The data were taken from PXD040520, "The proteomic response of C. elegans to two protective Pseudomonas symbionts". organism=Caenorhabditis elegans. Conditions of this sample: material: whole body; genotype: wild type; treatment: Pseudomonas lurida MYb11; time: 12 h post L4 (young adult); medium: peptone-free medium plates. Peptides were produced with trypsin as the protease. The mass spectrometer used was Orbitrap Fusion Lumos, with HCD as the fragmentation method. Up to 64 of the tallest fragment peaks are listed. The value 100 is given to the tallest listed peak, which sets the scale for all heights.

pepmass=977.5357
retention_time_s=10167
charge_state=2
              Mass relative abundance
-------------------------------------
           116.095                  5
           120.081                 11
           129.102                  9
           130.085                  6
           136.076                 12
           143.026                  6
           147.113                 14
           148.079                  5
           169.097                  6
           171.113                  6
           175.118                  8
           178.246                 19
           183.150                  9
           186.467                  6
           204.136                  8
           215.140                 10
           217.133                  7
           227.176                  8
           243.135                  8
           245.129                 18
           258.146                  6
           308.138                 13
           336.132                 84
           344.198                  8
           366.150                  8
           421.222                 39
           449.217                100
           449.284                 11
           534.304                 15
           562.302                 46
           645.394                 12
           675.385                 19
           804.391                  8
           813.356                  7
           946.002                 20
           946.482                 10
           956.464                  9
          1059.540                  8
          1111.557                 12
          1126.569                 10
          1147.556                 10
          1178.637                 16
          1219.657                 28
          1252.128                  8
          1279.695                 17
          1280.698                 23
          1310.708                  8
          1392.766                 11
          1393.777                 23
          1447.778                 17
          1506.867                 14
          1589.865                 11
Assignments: 147.113 -> y1 +K; 204.136 -> y2 +G; 645.394 -> y6; 1178.637 -> y11; 1279.695 -> y12 +T; 1392.766 -> y13 +L; 336.132 -> b3 +[Gln->pyro-Glu]-QSH; 449.217 -> b4 +L; 562.302 -> b5 +I; 675.385 -> b6 +L; 129.102 -> y1-H2O; 130.085 -> y1-NH3; 308.138 -> a3; 421.222 -> a4; 534.304 -> a5; 171.113 -> int LG; 215.140 -> int LT; 227.176 -> int LI; 136.076 -> imm. Y; 1280.698 -> y12+i
Match: [Gln->pyro-Glu]-QSHLILTGYEALNTLLGK - 0.90
Theoretical neutral mass: 1953.0571 Da | Error: -0.1 ppm | Bond coverage: 8 of 17 | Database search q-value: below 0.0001 | Protein: Acetyl-CoA carboxylase (pod-2, H2L0M0) | Position in protein: 1709-1726 | Precursor neutral mass: 1953.057 Da | Order taken from the database: Q1-H3, G8-L12, N13-L16